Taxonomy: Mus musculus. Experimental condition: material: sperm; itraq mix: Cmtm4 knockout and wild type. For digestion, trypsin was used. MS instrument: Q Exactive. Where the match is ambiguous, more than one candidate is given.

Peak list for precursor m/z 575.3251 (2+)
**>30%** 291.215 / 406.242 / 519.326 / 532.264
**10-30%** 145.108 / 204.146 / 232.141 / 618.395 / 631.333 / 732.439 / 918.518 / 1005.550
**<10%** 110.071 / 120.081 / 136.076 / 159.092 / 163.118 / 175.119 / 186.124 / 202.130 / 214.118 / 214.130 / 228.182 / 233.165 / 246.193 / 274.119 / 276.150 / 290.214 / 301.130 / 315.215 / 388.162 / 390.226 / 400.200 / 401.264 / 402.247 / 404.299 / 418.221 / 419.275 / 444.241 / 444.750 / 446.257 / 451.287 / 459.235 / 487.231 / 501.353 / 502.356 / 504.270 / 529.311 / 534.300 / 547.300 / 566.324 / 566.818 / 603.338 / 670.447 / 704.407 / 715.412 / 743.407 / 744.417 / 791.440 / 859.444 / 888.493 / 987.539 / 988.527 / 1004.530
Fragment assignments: 291.215 = y1; 532.264 = b3; 519.326 = y3; 406.242 = y2; 145.108 = tag ion; 232.141 = b1; 631.333 = b4; 732.439 = y5; 618.395 = y4; 918.518 = y6; 204.146 = a1; 603.338 = a4; 418.221 = b2; 504.270 = a3; 859.444 = b6; 301.130 = internal WN; 159.092 = imm W; 715.412 = y5-NH3; 744.417 = b5; 566.818 = p-NH3^2; 390.226 = a2; 186.124 = internal NV-CO; 214.118 = internal NV; 400.200 = internal WNV; 566.324 = p-H2O^2
Sequence: (+144.10)-SWNVIDK(+144.10)
Confidence in the match: 90%
Modifications: an iTRAQ 4-plex tag on the N-terminus and an iTRAQ 4-plex tag on K7
Mass error: -6.7 ppm
Share of listed intensity explained: 70%
Cleavages seen: 6 of 6
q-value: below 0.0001
Species: Mus musculus
Stretches of unproven order: none